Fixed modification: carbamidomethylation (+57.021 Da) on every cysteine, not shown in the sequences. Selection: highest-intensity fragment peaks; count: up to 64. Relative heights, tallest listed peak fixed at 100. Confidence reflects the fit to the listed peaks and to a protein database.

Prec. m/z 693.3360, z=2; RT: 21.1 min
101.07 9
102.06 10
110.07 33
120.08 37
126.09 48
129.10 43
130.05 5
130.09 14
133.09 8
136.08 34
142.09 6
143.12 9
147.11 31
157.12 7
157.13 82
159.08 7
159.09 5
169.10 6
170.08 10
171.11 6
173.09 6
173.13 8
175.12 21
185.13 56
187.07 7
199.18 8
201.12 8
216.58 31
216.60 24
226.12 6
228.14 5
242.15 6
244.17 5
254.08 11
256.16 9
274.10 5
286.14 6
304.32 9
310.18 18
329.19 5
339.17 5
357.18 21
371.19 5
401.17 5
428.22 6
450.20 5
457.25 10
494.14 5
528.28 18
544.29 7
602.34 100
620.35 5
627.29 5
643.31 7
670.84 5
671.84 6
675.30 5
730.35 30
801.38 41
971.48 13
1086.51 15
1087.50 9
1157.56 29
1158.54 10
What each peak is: F immonium = 120.08 | y1-H2O+ = 129.10 | y1-NH3+ = 130.09 | Y immonium = 136.08 | y1+ = 147.11 | a2+ = 157.13 | b2+ = 185.13 | b3+ = 256.16 | int(ASD) = 274.10 | y2+ = 310.18 | b4+ = 371.19 | int(ADK(+86.00)) = 401.17 | y3+ = 457.25 | y4+ = 528.28 | y5+ = 643.31 | y6+ = 730.35 | y7+ = 801.38
Assignment: ALADK(+86.00)ASDAFYK (prob. 0.99)
PTMs: malonylation on K5; Precursor error: +4.6 ppm; Intensity explained: 43%; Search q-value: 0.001; Stretches of unproven order: A1-L2

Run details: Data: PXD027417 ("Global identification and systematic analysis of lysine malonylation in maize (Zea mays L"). Derived from Zea mays. Experimental condition: strain: Qingnong-11; material: young leaves; time: four-leaf stage; setting: greenhouse, 25 °C; extract: anti-malonyllysine antibody enrichment of tryptic peptides. Protease: trypsin. The peptide ions were fragmented by HCD; the mass spectrometer was Q Exactive Plus.